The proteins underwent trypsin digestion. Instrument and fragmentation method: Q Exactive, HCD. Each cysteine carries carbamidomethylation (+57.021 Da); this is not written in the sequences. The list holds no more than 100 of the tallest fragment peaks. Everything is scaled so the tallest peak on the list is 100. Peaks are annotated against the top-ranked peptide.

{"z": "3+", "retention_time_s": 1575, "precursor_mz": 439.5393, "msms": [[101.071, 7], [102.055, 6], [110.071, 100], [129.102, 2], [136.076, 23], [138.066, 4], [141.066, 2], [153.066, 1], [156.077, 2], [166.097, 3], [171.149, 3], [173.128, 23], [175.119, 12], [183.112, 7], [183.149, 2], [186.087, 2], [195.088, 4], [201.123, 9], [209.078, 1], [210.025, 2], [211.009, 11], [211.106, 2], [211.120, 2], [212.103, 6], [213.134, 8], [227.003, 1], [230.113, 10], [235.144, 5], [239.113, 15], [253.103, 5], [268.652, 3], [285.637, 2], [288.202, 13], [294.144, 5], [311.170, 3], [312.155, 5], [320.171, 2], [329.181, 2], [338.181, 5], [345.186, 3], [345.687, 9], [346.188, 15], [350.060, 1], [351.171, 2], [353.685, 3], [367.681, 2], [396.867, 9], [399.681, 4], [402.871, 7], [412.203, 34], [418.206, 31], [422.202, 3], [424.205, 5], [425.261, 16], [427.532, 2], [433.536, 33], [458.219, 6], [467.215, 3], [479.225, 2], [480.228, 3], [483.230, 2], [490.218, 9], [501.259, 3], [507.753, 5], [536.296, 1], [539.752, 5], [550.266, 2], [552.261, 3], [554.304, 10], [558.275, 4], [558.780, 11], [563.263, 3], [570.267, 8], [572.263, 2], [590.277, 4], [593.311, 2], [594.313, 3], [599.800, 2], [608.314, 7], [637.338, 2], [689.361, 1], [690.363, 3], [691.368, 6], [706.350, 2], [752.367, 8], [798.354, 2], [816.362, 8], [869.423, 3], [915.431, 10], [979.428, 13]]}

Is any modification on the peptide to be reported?
Yes, the peptide is modified: formylation on S5 and oxidation on M6.

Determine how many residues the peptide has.
Length: 10 residues.

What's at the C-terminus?
The residue is arginine (R).

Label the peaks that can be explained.
ion	m/z
imm. H	110.071
prec-H2O 3+	433.536
prec-CH4SO 3+	418.206
imm. Y	136.076
TV-CO internal	173.128
y3	425.261
b2	239.113
y2	288.202
y7	979.428
y1	175.119
y7-CH4SO	915.431
y4	554.304
y7 2+	490.218
TV internal	201.123
y3 2+	213.134
y6-CH4SO	752.367
y6	816.362
TV-H2O internal	183.112
y7-CH4SO 2+	458.219
imm. E	102.055
b3	338.181
y8 2+	539.752
y8-CH4SO 2+	507.753
y9 2+	590.277
y9-CH4SO 2+	558.275
y6-H2O 2+	399.681
y4-H2O 2+	268.652
y5-CH4SO	637.338
b3-H2O	320.171
b4-H2O	483.230
a2	211.120
y5 2+	351.171
y6-H2O	798.354
y4-H2O	536.296

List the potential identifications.
1. HTVYS(+27.99)M(+15.99)EHIR | 0.90

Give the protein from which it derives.
Alpha-actinin-3 (Actn3, O88990), residues 718 to 727.